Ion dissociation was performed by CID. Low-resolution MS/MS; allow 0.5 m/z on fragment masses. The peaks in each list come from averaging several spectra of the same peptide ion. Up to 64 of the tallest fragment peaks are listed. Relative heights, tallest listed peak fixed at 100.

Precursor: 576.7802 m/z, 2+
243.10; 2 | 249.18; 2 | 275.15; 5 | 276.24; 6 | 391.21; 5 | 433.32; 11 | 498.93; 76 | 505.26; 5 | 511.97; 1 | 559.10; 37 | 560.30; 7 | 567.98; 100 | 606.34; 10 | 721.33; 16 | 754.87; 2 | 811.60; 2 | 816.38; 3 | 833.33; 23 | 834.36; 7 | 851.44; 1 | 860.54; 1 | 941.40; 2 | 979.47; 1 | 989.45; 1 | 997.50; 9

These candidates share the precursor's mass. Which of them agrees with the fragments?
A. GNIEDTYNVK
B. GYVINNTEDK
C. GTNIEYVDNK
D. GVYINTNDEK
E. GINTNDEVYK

D
Matched b and y ions by option: 0 for A, 4 for B, 0 for C, 7 for D and 0 for E.

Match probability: 99%
Annotated peaks: 276.24: y2+ | 391.21: y3+ | 505.26: y4+ | 606.34: y5+ | 833.33: y7+ | 498.93: y8++ | 433.32: b4+ | 816.38: y7-NH3+ | 979.47: y8-NH3+ | 989.45: b9-NH3+ | 567.98: prec-H2O++ | 834.36: y7+ 13C